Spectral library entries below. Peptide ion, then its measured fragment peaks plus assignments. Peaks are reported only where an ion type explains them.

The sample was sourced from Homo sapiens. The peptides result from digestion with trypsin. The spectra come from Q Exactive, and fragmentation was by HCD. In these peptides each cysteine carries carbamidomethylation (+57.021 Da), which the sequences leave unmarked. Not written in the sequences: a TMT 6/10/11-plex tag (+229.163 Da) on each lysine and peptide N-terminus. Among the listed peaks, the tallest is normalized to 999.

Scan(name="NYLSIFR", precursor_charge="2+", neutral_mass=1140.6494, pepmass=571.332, m_z=np.array([120.081, 136.076, 158.093, 175.119, 201.123, 230.171, 277.154, 305.161, 316.218, 322.187, 344.214, 364.187, 435.272, 479.282, 507.277, 522.305, 592.367, 620.362, 635.389, 679.399, 689.382, 707.393, 792.479, 798.452, 802.469, 820.481]), rel_int=np.array([588, 175, 249, 999, 63, 958, 34, 295, 106, 53, 368, 35, 37, 203, 533, 58, 60, 422, 112, 102, 380, 919, 106, 105, 39, 201]), assignment=["imm F", "imm Y", "y1-NH3", "y1", "int(LS)", "whole tag", "int(YL)", "y2-NH3", "a1", "y2", "b1", "int(YLS)", "y3", "a2", "b2", "y4", "a3", "b3", "y5", "a4", "b4-H2O", "b4", "a5", "y6", "b5-H2O", "b5"])
Probability correct: 0.99

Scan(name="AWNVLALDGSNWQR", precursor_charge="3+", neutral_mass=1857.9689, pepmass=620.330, m_z=np.array([157.133, 158.092, 159.092, 175.119, 185.129, 230.170, 273.212, 286.151, 301.207, 487.285, 489.257, 573.335, 601.330, 672.404, 690.328, 700.398, 730.323, 747.352, 813.480, 862.381, 884.519, 975.463, 1046.498]), rel_int=np.array([45, 25, 33, 106, 15, 224, 32, 28, 99, 107, 26, 78, 999, 134, 27, 683, 26, 442, 159, 233, 89, 89, 128]), assignment=["int(LA-CO)", "y1-NH3", "imm W", "y1", "int(LA)", "whole tag", "a1", "y2-NH3", "b1", "b2", "y3", "a3", "b3", "a4", "y5", "b4", "y6-NH3", "y6", "b5", "y7", "b6", "y8", "y9"])
Probability correct: 0.99

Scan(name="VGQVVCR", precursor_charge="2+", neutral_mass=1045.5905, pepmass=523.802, m_z=np.array([133.043, 158.092, 175.119, 186.088, 230.170, 260.106, 285.156, 301.244, 318.123, 329.239, 335.150, 384.224, 386.260, 417.191, 434.217, 486.324, 514.319, 533.288, 585.392, 613.387, 684.460, 701.342, 712.456, 718.367]), rel_int=np.array([133, 118, 552, 120, 999, 63, 190, 207, 383, 215, 88, 56, 140, 83, 61, 150, 872, 97, 196, 709, 76, 19, 276, 435]), assignment=["imm C(cam)", "y1-NH3", "y1", "int(GQ)", "whole tag", "int(VC)", "int(GQV)", "a1", "y2-NH3", "b1", "y2", "int(GQVV)", "b2", "y3-NH3", "y3", "a3", "b3", "y4", "a4", "b4", "a5", "y6-NH3", "b5", "y6"])
Probability correct: 0.99

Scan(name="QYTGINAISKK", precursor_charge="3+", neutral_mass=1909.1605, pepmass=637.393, m_z=np.array([230.170, 330.234, 358.228, 376.275, 493.298, 521.292, 559.869, 622.339, 631.395, 631.719, 644.919, 679.359, 695.444, 776.971, 792.448, 820.565, 906.487, 933.648, 977.524, 1004.686, 1090.608]), rel_int=np.array([999, 76, 253, 271, 57, 111, 85, 59, 33, 76, 71, 151, 67, 156, 110, 224, 98, 55, 105, 63, 87]), assignment=["whole tag", "a1", "b1", "y1", "a2", "b2", "y6^2", "b3", "p-H2O^3", "p-NH3^3", "y8^2", "b4", "y9^2", "y10^2", "b5", "y3", "b6", "y4", "b7", "y5", "b8"])
Probability correct: 0.99

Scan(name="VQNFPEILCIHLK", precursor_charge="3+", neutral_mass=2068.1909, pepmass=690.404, m_z=np.array([120.081, 133.043, 199.108, 223.155, 227.102, 230.170, 251.150, 301.244, 313.713, 329.239, 340.186, 376.276, 411.181, 457.297, 489.360, 554.313, 571.340, 626.419, 718.408, 739.503, 899.533, 916.508, 944.504, 1012.621, 1029.591, 1057.588, 1170.668, 1330.703]), rel_int=np.array([378, 111, 63, 83, 265, 699, 123, 79, 293, 155, 83, 999, 64, 200, 983, 58, 506, 617, 704, 165, 175, 125, 812, 94, 70, 266, 144, 80]), assignment=["imm F", "imm C(cam)", "int(PE-CO)", "int(IH-CO)", "int(PE)", "whole tag", "int(IH)", "a1", "y3^2", "b1", "int(PEI)", "y1", "int(CIH)", "b2", "y2", "b3-NH3", "b3", "y3", "b4", "y4", "y5", "a6", "b6", "y6", "a7", "b7", "b8", "b9"])
Probability correct: 0.99

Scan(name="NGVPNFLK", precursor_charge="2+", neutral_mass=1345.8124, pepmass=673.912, m_z=np.array([120.081, 230.170, 316.218, 344.214, 359.171, 373.239, 376.276, 401.234, 472.308, 489.359, 500.303, 636.429, 665.400, 711.397, 750.470, 830.474, 847.523, 858.467, 1003.611]), rel_int=np.array([140, 999, 57, 177, 119, 76, 393, 597, 448, 110, 499, 138, 68, 67, 33, 32, 580, 50, 48]), assignment=["imm F", "whole tag", "a1", "b1", "int(PNF)", "a2", "y1", "b2", "a3", "y2", "b3", "y3", "p-NH3^2", "b5", "y4", "a6", "y5", "b6", "y7"])
Probability correct: 0.99